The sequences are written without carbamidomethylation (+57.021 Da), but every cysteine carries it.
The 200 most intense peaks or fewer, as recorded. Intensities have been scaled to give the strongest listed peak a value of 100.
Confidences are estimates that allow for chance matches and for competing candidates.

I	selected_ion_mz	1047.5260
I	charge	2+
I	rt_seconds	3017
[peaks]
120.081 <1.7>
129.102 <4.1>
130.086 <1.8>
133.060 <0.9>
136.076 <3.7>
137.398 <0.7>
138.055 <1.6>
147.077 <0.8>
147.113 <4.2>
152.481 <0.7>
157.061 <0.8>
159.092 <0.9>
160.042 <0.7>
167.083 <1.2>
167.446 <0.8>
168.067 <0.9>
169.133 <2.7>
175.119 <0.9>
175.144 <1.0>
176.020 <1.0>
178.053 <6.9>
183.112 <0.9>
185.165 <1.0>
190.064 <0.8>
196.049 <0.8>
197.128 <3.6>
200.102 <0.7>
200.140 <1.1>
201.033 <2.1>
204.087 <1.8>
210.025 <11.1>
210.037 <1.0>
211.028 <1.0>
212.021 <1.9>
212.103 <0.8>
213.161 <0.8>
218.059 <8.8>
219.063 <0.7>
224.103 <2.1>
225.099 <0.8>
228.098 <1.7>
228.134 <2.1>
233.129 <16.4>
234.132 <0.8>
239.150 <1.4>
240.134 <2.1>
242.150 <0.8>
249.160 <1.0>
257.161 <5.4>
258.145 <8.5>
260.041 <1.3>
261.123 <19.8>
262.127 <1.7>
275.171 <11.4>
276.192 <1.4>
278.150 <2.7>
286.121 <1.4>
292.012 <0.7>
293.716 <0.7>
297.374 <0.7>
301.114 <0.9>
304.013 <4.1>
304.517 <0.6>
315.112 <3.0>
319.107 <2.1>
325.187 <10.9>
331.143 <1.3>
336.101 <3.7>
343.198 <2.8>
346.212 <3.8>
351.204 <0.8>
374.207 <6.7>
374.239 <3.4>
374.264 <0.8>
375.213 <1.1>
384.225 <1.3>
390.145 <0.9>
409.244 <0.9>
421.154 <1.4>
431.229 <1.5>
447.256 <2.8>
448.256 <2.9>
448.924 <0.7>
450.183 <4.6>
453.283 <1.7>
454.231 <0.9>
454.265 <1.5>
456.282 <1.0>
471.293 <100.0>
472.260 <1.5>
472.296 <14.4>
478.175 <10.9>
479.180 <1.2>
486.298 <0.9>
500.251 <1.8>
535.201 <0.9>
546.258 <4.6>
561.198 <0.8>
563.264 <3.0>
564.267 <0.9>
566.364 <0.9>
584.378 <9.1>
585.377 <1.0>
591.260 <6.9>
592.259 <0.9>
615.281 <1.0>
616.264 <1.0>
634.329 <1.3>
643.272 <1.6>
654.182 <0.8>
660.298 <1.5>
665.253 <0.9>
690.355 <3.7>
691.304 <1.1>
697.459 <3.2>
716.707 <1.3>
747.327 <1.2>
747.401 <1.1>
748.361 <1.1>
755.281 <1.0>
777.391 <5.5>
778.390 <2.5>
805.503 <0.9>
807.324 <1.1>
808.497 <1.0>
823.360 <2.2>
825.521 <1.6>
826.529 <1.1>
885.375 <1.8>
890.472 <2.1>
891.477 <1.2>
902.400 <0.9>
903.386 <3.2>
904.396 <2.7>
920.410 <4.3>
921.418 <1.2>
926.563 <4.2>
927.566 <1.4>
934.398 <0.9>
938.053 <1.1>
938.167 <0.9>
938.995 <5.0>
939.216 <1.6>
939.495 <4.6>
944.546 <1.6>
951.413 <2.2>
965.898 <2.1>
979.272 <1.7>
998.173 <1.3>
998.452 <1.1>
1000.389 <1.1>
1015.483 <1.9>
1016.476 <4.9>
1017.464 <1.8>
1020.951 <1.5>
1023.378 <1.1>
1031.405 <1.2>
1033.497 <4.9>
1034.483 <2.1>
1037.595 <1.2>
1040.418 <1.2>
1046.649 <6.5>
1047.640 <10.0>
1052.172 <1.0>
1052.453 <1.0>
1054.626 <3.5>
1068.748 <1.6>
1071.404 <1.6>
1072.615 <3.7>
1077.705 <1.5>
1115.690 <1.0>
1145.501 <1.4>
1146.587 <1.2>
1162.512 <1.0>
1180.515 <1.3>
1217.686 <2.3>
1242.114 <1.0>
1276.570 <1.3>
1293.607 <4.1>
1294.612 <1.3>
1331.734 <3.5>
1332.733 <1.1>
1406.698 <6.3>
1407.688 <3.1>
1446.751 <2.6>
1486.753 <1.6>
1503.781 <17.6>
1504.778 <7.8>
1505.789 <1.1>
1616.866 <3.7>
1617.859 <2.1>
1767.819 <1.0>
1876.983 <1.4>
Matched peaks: y1 147.11, y2 275.17, y3 374.24, y4 471.29, y5 584.38, y6 697.46, y7 825.52, y8 926.56, y9 1054.63, y10 1217.69, y11 1331.73, y12 1446.75, y13 1503.78, y14 1616.87, y15 2+ 890.47, y16 1876.98, y16 2+ 939.00, b2 218.06, b3 315.11, b4 478.18, b5 591.26, b9 1040.42, y1-H2O 129.10, y1-NH3 130.09, y2-H2O 257.16, y2-NH3 258.15, y4-H2O 453.28, y4-NH3 454.27, y7-NH3 808.50, y9-NH3 1037.60, y13-NH3 1486.75, b9-NH3 1023.38, a2 190.06, a4 450.18, a5 563.26, internal PV-CO 169.13, internal PV 197.13, internal VQ-CO 200.14, internal VQ 228.13, internal PY-CO 233.13, internal QL 242.15, internal PY 261.12, internal PVQ 325.19, internal TQL 343.20, internal PYI 374.21, internal CPY 421.15, internal PYIG 431.23, internal TQLI 456.28, internal PYIGD 546.26, internal PYIGDN 660.30, immonium Y 136.08, b2 isotope 219.06, internal PY-CO isotope 234.13, internal PY isotope 262.13, internal PYI isotope 375.21, y4 isotope 472.30, b4 isotope 479.18, a5 isotope 564.27, y5 isotope 585.38, b5 isotope 592.26, y7 isotope 826.53, y8 isotope 927.57, y16 2+ isotope 939.50, y11 isotope 1332.73, y13 isotope 1504.78, y13 2nd isotope 1505.79, y14 isotope 1617.86
Peptide candidates:
  GCPYIGDNYQTQLIPVQK, 0.99
Molecular formula: C93H144N24O29S
Precursor mass error: +5.9 ppm
Intensity explained: 62%
Backbone bonds with an ion: 16 of 17
From protein: Zona pellucida sperm-binding protein 4 (ZP4, Q12836)
Protein positions: 387-404
Organism: Homo sapiens
Precursor neutral mass: 2093.037 Da

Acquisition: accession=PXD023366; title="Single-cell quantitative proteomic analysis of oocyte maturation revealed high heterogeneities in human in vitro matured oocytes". Sample source (organism): Homo sapiens. Sample conditions: material: oocyte (single cell); time: metaphase II; treatment: in vivo maturation. Digestion was done with trypsin. Mass spectrometer: Q Exactive HF. Fragmentation method: HCD.